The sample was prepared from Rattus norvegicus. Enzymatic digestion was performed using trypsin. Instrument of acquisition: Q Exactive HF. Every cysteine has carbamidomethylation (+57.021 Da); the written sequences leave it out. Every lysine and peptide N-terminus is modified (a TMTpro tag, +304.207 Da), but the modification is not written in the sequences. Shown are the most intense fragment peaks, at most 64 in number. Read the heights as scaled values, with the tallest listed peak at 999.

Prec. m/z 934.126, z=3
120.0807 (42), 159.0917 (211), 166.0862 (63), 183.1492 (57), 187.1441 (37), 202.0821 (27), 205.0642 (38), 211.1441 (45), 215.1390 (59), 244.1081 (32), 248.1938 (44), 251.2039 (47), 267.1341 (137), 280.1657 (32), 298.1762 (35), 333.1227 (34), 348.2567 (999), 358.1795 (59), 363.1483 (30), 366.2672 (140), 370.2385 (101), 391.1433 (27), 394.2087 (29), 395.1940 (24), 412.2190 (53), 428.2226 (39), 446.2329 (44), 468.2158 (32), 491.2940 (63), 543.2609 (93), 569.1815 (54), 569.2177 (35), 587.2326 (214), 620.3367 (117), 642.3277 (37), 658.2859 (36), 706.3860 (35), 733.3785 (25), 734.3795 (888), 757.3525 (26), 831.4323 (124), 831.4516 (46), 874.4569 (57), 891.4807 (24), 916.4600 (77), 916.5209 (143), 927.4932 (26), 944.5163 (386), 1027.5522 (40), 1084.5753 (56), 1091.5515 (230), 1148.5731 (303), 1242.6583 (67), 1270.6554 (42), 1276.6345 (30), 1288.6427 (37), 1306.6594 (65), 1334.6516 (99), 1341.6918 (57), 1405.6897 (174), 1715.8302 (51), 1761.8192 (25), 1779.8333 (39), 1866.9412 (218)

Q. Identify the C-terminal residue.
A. The residue is phenylalanine (F).

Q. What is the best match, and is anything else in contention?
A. WENPLM[Oxidation]GWASTADPLSNMVLTF
ID confidence: 99%

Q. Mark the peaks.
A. 120.0807 imm(F) | 159.0917 imm(W) | 166.0862 y(1) | 183.1492 int(PL-28) | 187.1441 int(LT-28) | 202.0821 int(SN) | 205.0642 int(M[Oxidation]G) | 211.1441 int(PL) | 215.1390 int(LT) | 244.1081 int(GW) | 267.1341 y(2) | 280.1657 int(PLS-18) | 298.1762 int(PLS) | 333.1227 int(SNM) | 358.1795 int(PLM[Oxidation]) | 391.1433 int(M[Oxidation]GW) | 412.2190 int(PLSN) | 491.2940 b(1) | 543.2609 int(PLSNM) | 620.3367 b(2) | 642.3277 int(PLSNMV) | 706.3860 a(3) | 734.3795 b(3) | 831.4323 b(4) | 916.5209 a(5) | 927.4932 b(5)-17 | 944.5163 b(5) | 1027.5522 b(6)-64 | 1084.5753 b(7)-64 | 1091.5515 b(6) | 1148.5731 b(7) | 1270.6554 b(8)-64 | 1306.6594 a(8) | 1334.6516 b(8) | 1341.6918 b(9)-64 | 1405.6897 b(9) | 1715.8302 b(13)-64 | 1761.8192 b(13)-18 | 1779.8333 b(13)

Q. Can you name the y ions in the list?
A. y1 and y2.

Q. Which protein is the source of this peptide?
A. NADH dehydrogenase [ubiquinone] iron-sulfur protein 4, mitochondrial (Ndufs4, Q5XIF3), residues 107 to 128.

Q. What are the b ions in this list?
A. b1, b2, b3, b4, b5, b6, b7, b8, b9 and b13.

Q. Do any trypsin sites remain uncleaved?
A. The peptide contains none.